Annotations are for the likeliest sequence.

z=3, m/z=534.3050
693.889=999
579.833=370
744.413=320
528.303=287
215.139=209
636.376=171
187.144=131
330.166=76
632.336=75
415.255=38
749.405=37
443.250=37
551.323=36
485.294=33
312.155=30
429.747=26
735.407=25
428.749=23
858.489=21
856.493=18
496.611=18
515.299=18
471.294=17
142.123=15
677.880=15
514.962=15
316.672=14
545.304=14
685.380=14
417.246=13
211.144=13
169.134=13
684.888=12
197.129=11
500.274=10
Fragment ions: 417.246 y3; 545.304 y4; 632.336 y5; 316.672 y5^2+; 551.323 y9^2+; 579.833 y10^2+; 636.376 y11^2+; 693.889 y12^2+; 744.413 y13^2+; 496.611 y13^3+; 215.139 b2; 330.166 b3; 443.250 b4; 500.274 b5; 856.493 b8; 428.749 b8^2+; 485.294 b9^2+; 684.888 y12-H2O^2+; 685.380 y12-NH3^2+; 735.407 y13-H2O^2+; 197.129 b2-H2O; 312.155 b3-H2O; 187.144 a2; 415.255 a4; 528.303 parent-H2O^3+
Top hit: LTDLGSRLLSQLER
Confidence: confident, 99%
Theoretical neutral mass: 1599.8944 Da | Mass error: -0.8 ppm | Matched intensity: 94%

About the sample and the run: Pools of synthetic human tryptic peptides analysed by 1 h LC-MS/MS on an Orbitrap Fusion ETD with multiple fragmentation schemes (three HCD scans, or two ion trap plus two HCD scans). MS/MS fragmentation: HCD. These are synthetic peptides, not a digest.